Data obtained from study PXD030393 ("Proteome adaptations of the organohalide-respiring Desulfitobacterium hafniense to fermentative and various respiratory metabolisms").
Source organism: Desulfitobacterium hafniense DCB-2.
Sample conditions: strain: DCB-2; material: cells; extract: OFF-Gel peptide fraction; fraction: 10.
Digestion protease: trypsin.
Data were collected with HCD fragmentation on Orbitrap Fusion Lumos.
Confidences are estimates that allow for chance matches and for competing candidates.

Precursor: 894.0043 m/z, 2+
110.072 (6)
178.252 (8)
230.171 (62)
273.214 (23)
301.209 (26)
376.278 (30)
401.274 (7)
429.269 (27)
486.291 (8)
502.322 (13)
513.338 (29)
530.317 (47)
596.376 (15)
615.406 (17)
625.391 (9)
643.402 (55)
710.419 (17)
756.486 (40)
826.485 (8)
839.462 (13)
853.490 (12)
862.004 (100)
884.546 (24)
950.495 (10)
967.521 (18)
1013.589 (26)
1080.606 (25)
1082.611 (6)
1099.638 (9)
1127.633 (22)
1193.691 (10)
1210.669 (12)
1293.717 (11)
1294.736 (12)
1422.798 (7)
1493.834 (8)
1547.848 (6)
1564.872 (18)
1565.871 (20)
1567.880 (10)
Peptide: [TMT6plex]-AQTIIQENM[Oxidation]HK[TMT6plex]
Match probability: 99%
Next best: none close
Mods: a TMT 6/10/11-plex tag on the N-terminus, oxidation on M9 and a TMT 6/10/11-plex tag on K11; Calculated monoisotopic mass: 1785.9813 Da; Source protein: ATP-dependent zinc metalloprotease FtsH (ftsH, B8FZD0); Taxon: Desulfitobacterium hafniense; Order not fixed by the main ion series: none
Peaks accounted for:
  110.072 immonium H
  230.171 tag ion
  273.214 a(1)
  301.209 b(1)
  376.278 y(1)
  401.274 a(2)
  429.269 b(2)
  502.322 a(3)
  513.338 y(2)
  530.317 b(3)
  596.376 y(3)-CH4SO
  615.406 a(4)
  625.391 b(4)-H2O
  643.402 b(4)
  710.419 y(4)-CH4SO
  756.486 b(5)
  839.462 y(5)-CH4SO
  862.004 precursor-CH4SO++
  884.546 b(6)
  967.521 y(6)-CH4SO
  1013.589 b(7)
  1080.606 y(7)-CH4SO
  1099.638 a(8)
  1127.633 b(8)
  1193.691 y(8)-CH4SO
  1210.669 b(9)-CH4SO
  1294.736 y(9)-CH4SO
  1422.798 y(10)-CH4SO